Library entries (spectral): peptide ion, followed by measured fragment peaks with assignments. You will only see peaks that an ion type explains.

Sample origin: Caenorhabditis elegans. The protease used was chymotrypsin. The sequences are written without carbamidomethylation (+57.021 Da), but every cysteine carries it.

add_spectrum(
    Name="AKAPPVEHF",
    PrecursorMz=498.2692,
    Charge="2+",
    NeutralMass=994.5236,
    mz_array=[110.072,141.103,169.097,182.129,200.140,249.099,253.166,267.110,271.177,285.135,294.182,303.146,326.172,414.178,423.225,432.189,463.232,560.284,628.310,707.353,725.363,796.400],
    intensity_array=[11,7,6,7,34,6,16,9,20,5,7,36,5,8,25,12,8,19,42,5,100,17],
    ion=["immonium H","internal AP-CO","internal AP","b2-H2O","b2","internal EH-H2O","b3-H2O","internal EH","b3","y2-H2O","internal PPV","y2","internal PVE","y3-H2O","internal PPVE","y3","internal PVEH","internal PPVEH","y5","y6-H2O","y6","y7"]
)
Confidence: 0.99

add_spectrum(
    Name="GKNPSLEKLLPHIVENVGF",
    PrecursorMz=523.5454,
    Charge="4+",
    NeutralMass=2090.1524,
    mz_array=[166.087,186.124,223.108,235.119,282.157,300.167,343.162,348.204,576.315,668.399,690.357,726.379,1080.640,1177.696,1286.759,1314.755,1399.843,1427.838,1526.905,1655.948,1741.998,1769.992],
    intensity_array=[100,40,50,17,8,25,6,12,9,6,28,9,25,7,12,58,19,33,17,25,7,26],
    ion=["y1","b2","y2","internal PH","b3-H2O","b3","internal VEN","internal LPH","internal PHIVE","internal PSLEKL","internal PHIVEN","b7","b10","b11","a12","b12","a13","b13","b14","b15","a16","b16"]
)
Confidence: 0.99

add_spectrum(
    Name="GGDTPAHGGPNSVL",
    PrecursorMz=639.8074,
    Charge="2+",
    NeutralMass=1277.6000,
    mz_array=[132.102,212.103,217.082,230.077,231.170,306.156,331.125,420.200,631.296,636.274,693.296,750.317,943.400,948.489,961.413,1030.435,1048.445],
    intensity_array=[12,13,18,27,15,10,32,13,34,28,15,28,12,15,24,100,66],
    ion=["y1","internal PN","internal DT","b3","y2","internal PAH","b4","internal PAHGG","precursor-NH3²⁺","b7","b8","b9","b11-H2O","y10","b11","b12-H2O","b12"]
)
Confidence: 0.99

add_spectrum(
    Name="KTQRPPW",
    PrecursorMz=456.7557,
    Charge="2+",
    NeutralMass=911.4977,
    mz_array=[159.092,195.113,205.097,230.114,285.167,302.150,368.205,386.215,399.203,447.752,497.283,514.310,538.278,555.304,594.336,683.362,766.400,784.410],
    intensity_array=[4,6,8,4,7,16,3,29,43,3,7,4,4,12,5,41,8,100],
    ion=["immonium W","internal PP","y1","internal TQ","internal QR","y2","internal TQR-H2O","internal TQR","y3","precursor-H2O²⁺","b4-NH3","b4","y4-NH3","y4","b5-NH3","y5","y6-H2O","y6"]
)
Confidence: 0.99

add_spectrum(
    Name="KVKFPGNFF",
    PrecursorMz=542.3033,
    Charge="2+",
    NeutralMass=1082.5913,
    mz_array=[120.081,166.086,228.171,269.125,313.155,416.193,485.325,486.308,503.334,581.273,657.414,754.427,771.452,856.435],
    intensity_array=[100,41,13,25,29,36,17,10,14,33,13,19,28,10],
    ion=["immonium F","y1","b2","internal PGN","y2","internal FPGN","b4-H2O","b4-NH3","b4","y5","b6","b7-NH3","b7","y7"]
)
Confidence: 0.99